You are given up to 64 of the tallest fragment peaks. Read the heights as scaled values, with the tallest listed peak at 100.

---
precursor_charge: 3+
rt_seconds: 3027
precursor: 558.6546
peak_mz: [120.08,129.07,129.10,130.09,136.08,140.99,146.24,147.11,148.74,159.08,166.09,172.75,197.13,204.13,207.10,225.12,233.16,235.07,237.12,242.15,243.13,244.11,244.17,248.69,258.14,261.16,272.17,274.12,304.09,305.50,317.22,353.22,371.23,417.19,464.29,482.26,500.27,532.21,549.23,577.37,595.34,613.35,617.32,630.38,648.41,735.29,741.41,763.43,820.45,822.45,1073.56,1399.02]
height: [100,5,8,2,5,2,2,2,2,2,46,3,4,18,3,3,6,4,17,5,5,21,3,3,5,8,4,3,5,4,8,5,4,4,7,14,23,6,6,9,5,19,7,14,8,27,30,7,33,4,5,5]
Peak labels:
- 120.08: F immonium
- 820.45: y8
- 741.41: b6
- 500.27: b4
- 613.35: b5
- 204.13: y2
- 482.26: b4-H2O
- 577.37: y5
- 129.10: y1-H2O
- 648.41: y6
- 317.22: y3
- 261.16: internal LF
- 464.29: y4
- 763.43: y7
- 233.16: internal LF-CO
- 243.13: internal EL
- 353.22: b3-H2O
- 242.15: internal LQ
- 595.34: b5-H2O
- 258.14: b2
- 371.23: b3
- 225.12: internal EL-H2O
- 130.09: y1-NH3
- 147.11: y1
Best match: KELELQIGN[+0.9840]ALFIGK, probability 99%
Mods: deamidation on N9
Monoisotopic mass: 1672.9400 Da
Precursor mass error: +1.2 ppm
Backbone bonds with an ion: 13 of 14
From protein: Thyroxine-binding globulin (SERPINA7, P05543)
Species: Homo sapiens
Observed mass: 1672.942 Da
Stretches of unproven order: K1-E2

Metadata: Organism: Homo sapiens. The protease used was trypsin. Peptides were fragmented with HCD.